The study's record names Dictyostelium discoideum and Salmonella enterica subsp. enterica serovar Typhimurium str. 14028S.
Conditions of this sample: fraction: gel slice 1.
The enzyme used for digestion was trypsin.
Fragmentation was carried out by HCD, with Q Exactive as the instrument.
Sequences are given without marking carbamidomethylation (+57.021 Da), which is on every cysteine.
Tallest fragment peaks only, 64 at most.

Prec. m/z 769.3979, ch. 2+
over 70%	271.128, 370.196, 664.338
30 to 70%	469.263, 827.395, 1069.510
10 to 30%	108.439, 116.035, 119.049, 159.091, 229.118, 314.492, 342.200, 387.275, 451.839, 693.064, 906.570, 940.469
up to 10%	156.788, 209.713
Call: [Formyl]-LEVVELYPFSSAR
Match probability: 0.40
Measured neutral mass: 1536.781 Da
Fragment ions: y6 (664.338), y7 (827.395), b2 (271.128), b3 (370.196), b4 (469.263), a3 (342.200), internal EV (229.118)